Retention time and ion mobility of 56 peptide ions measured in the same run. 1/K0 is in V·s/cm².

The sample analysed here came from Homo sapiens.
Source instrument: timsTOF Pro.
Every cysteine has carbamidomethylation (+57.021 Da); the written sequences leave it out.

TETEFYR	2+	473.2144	27.7	0.814
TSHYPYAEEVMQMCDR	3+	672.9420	53.2	0.851
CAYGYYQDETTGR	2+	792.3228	34.9	1.017
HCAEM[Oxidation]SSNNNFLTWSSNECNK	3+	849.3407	45.8	0.934
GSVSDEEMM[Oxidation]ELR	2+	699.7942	40.3	0.960
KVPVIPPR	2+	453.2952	26.9	0.812
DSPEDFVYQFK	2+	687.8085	70.5	0.965
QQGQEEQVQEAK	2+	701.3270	15.3	0.955
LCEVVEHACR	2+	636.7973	24.7	0.924
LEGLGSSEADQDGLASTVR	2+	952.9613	53.1	1.127
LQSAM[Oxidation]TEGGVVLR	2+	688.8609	38.1	0.952
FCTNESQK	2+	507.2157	8.8	0.840
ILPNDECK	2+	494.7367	22.7	0.818
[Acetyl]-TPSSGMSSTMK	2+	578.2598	22.4	0.880
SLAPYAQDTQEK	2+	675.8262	31.0	0.951
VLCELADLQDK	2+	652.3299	53.3	0.952
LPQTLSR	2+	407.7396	26.3	0.766
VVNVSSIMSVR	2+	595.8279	59.3	0.948
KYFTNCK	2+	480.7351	4.7	0.819
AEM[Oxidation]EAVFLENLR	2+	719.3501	64.3	0.977
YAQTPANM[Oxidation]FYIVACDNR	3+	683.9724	61.1	0.925
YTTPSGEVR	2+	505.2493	23.7	0.835
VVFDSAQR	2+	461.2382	26.9	0.791
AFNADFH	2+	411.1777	34.7	0.773
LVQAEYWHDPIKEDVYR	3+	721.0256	55.1	0.946
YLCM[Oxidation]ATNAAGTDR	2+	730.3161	22.0	0.970
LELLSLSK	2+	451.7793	59.2	0.811
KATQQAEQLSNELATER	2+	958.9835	38.8	1.119
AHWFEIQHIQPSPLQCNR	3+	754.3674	57.9	0.947
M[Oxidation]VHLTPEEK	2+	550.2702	20.8	0.854
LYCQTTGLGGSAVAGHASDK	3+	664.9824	35.3	0.979
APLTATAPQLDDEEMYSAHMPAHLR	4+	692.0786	61.9	0.892
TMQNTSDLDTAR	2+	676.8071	26.7	0.929
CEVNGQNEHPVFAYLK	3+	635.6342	49.3	0.930
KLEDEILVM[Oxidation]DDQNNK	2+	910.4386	42.8	1.096
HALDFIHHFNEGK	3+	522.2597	41.8	0.833
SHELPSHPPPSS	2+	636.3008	21.5	0.885
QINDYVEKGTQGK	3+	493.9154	27.5	0.789
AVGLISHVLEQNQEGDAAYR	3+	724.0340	58.0	0.927
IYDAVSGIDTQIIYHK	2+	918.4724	63.3	1.217
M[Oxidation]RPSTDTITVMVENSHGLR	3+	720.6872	50.2	0.990
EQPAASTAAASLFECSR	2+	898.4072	55.0	1.100
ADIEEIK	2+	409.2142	27.9	0.770
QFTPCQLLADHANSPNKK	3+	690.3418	44.6	0.905
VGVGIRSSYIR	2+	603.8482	40.4	0.947
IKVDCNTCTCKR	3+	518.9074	15.3	0.799
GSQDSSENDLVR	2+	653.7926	24.3	0.923
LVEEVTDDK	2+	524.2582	28.3	0.852
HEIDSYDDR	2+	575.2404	18.2	0.886
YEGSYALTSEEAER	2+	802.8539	39.1	1.018
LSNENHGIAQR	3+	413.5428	13.2	0.763
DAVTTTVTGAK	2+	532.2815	29.6	0.865
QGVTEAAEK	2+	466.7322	9.5	0.797
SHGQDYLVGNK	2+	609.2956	20.4	0.879
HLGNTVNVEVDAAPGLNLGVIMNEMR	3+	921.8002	91.8	0.995
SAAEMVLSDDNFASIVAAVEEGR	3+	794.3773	103.2	1.031